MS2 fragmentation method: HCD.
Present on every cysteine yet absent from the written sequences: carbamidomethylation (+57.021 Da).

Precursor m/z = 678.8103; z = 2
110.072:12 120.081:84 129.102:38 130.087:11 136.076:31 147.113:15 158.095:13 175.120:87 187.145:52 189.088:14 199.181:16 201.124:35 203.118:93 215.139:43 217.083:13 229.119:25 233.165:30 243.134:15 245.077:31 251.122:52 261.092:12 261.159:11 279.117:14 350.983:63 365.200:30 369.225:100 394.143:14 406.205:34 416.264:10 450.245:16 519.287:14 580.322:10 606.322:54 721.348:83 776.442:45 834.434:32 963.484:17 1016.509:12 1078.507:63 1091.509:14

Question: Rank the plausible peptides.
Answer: FMDEIDSIGSSR (prob. 0.99)

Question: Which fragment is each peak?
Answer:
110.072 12 ?
120.081 84 immonium F
129.102 38 ?
130.087 11 ?
136.076 31 ?
147.113 15 ?
158.095 13 y1-NH3+
175.120 87 y1+
187.145 52 ?
189.088 14 ?
199.181 16 ?
201.124 35 internal SI
203.118 93 ?
215.139 43 internal EI-CO
217.083 13 internal DE-CO
229.119 25 internal ID
233.165 30 ?
243.134 15 internal EI
245.077 31 internal DE
251.122 52 a2+
261.092 12 ?
261.159 11 ?
279.117 14 b2+
350.983 63 ?
365.200 30 ?
369.225 100 ?
394.143 14 b3+
406.205 34 y4+
416.264 10 ?
450.245 16 ?
519.287 14 y5+
580.322 10 ?
606.322 54 y6+
721.348 83 y7+
776.442 45 ?
834.434 32 y8+
963.484 17 y9+
1016.509 12 ?
1078.507 63 y10+
1091.509 14 ?